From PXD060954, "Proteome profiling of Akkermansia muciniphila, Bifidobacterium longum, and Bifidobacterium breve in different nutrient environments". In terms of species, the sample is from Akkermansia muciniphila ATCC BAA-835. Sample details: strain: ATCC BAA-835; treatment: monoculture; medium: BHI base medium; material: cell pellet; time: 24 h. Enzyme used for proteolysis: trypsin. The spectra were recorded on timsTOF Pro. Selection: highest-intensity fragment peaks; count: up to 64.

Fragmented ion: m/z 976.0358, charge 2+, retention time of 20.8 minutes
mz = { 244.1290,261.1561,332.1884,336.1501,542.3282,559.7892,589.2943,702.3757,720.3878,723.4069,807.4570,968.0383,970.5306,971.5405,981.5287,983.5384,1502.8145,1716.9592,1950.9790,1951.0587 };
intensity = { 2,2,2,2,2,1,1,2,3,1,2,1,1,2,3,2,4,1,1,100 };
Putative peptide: SFTIGTLLHPSPASPIANK
Certainty: near certain, 99%
Lower-ranked matches: n/a
Mods: none; Calculated mass: 1950.0575 Da; Precursor mass error: -0.2 ppm
Assignments:
| m/z | ion |
|---|---|
| 244.1290 | y2-NH3 |
| 261.1561 | y2 |
| 332.1884 | y3 |
| 336.1501 | b3 |
| 542.3282 | y5 |
| 559.7892 | y11 2+ |
| 589.2943 | b6-H2O |
| 702.3757 | b7-H2O |
| 720.3878 | b7 |
| 723.4069 | y14 2+ |
| 970.5306 | b9 |
| 981.5287 | y10 |
| 1502.8145 | y15 |
| 1716.9592 | y17 |
| 1951.0587 | p |